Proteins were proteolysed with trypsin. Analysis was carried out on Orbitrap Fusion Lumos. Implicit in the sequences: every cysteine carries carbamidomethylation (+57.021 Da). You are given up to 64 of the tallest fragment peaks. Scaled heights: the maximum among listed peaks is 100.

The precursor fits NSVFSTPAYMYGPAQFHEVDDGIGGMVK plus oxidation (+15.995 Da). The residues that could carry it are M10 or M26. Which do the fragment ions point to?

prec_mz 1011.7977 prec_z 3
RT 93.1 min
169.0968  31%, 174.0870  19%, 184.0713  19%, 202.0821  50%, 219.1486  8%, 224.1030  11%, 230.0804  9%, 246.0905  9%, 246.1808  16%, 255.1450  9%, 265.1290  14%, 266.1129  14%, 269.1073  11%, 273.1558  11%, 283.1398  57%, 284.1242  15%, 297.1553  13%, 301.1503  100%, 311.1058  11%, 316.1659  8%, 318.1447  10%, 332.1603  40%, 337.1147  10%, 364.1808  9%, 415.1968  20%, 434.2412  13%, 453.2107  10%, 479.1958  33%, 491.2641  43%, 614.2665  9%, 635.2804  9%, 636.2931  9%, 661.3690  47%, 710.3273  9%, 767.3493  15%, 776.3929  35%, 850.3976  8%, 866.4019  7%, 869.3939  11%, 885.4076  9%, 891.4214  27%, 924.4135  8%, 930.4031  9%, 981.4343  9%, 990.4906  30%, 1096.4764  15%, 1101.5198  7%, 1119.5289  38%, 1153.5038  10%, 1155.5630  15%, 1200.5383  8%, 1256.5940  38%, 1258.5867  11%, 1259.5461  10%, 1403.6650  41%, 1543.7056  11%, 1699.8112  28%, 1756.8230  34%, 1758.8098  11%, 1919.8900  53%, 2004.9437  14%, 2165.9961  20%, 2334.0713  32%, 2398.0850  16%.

Putting the modification on M10 matches y5 at 491.2641, y7 at 661.3690 and y18 at 1919.8900; putting it on M26 does not. With the modification at M10, the peptide reads NSVFSTPAYM[+15.9949]YGPAQFHEVDDGIGGMVK.

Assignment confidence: confident
Marked peaks: y2 at 246.1808 | y4 at 434.2412 | y5 at 491.2641 | y7 at 661.3690 | y8 at 776.3929 | y9 at 891.4214 | y10 at 990.4906 | y11 at 1119.5289 | y12 at 1256.5940 | y13 at 1403.6650 | y16 at 1699.8112 | y16++ at 850.3976 | y17 at 1756.8230 | y18 at 1919.8900 | y22 at 2398.0850 | b2 at 202.0821 | b3 at 301.1503 | b6 at 636.2931 | y11-H2O at 1101.5198 | y20-CH4SO at 2165.9961 | y22-CH4SO at 2334.0713 | b2-H2O at 184.0713 | b3-H2O at 283.1398 | b3-NH3 at 284.1242 | b10-H2O at 1096.4764 | b11-H2O at 1259.5461 | a2 at 174.0870 | a3 at 273.1558 | internal-PA at 169.0968 | internal-GGM at 246.0905 | internal-PAQ at 297.1553 | internal-YM[+15.9949] at 311.1058 | internal-YGP at 318.1447 | internal-PAY at 332.1603 | internal-PAYM[+15.9949] at 479.1958 | internal-PAQFHE at 710.3273